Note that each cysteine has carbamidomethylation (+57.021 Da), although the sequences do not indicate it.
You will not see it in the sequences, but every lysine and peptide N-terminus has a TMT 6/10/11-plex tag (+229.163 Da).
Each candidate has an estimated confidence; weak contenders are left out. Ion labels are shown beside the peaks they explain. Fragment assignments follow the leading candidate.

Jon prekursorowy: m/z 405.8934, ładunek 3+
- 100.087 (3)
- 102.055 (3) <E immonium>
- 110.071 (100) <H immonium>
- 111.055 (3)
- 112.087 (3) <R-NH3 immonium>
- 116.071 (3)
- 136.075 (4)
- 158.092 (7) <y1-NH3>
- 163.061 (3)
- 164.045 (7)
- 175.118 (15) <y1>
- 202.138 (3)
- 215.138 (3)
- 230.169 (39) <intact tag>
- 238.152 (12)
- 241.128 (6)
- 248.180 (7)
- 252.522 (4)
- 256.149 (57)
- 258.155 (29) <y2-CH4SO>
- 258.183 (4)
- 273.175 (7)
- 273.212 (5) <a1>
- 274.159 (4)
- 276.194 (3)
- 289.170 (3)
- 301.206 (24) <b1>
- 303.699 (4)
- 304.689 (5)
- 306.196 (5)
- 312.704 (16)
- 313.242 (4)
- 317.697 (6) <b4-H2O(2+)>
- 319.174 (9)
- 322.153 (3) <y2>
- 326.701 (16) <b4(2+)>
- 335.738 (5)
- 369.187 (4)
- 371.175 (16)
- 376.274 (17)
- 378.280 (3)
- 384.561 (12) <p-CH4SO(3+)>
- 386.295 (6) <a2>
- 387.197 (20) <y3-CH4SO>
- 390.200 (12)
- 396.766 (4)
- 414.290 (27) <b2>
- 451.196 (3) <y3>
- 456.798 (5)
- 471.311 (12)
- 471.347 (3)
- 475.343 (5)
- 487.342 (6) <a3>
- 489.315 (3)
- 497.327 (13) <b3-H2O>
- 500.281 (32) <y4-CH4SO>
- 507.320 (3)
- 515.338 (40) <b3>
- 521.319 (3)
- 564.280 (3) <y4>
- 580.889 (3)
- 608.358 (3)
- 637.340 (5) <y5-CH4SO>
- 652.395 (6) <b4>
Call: ALTHLEM[Oxidation]R
Est. probability: 99%
Not ruled out: none close
Modifications: oxidation on M7 | Elemental formula: C49[13C]4H91N14[15N]O15S | Precursor mass error: -5.0 ppm | Share of listed intensity explained: 60% | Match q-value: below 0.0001 | From protein: Metastasis-associated protein MTA2 (Mta2, Q9R190) | Location: 619-626 | Neutral mass: 1214.658 Da

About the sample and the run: The origin of the sample is Mus musculus. Sample details: material: CD4+ T cell blasts; extract: streptavidin affinity purification; mixed: p110δ-AviTag vs control pull-down, unstimulated vs TCR-stimulated. Digestion: trypsin. MS2 spectra: HCD, acquired on Q Exactive Plus.